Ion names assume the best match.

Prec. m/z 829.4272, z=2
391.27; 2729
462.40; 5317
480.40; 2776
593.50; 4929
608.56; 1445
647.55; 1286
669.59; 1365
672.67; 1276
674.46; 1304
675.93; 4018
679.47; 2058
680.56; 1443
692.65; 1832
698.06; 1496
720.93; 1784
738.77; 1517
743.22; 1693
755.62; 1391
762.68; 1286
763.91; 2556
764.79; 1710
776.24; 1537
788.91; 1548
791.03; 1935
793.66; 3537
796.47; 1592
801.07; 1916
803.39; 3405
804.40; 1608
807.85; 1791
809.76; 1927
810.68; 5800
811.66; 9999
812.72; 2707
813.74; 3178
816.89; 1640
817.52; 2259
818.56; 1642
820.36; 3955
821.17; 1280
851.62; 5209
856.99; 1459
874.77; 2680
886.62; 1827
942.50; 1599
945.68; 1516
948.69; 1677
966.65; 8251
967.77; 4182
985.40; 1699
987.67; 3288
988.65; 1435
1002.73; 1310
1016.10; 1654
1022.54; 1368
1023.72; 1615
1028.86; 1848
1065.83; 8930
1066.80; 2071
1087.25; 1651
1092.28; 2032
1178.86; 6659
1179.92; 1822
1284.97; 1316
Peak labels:
m/z 608.56: y5
m/z 679.47: y6
m/z 851.62: y8
m/z 966.65: y9
m/z 1065.83: y10
m/z 1178.86: y11
m/z 675.93: y13^2+
m/z 480.40: b5
m/z 593.50: b6
m/z 692.65: b7
m/z 391.27: b4-H2O
m/z 462.40: b5-H2O
m/z 674.46: b7-H2O
m/z 820.36: precursor-H2O^2+
m/z 967.77: y9 iso1
m/z 1066.80: y10 iso1
m/z 1179.92: y11 iso1
Hits: {"(-17.03)-QPVTALVDGDADAFKK": "90%"}
Monoisotopic mass: 1656.8359 Da; Precursor mass error: +2.4 ppm; Share of listed intensity explained: 41%; Cleavages seen: 7 of 15; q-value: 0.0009; Measured neutral mass: 1656.840 Da

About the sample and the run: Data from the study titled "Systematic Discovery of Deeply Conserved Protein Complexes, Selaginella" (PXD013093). Organism of origin: Selaginella moellendorffii. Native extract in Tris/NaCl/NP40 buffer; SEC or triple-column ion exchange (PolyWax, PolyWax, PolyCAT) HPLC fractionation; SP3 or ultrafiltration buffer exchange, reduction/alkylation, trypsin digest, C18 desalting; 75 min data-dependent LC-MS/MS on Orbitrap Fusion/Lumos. Sample conditions: run type: fraction series; material: green tissue; extract: native protein extract, size exclusion chromatography; fraction: SEC fraction 03. enzyme=trypsin. The instrument in this experiment was Orbitrap Fusion Lumos. The fragment scans are low resolution (about ±0.5 m/z).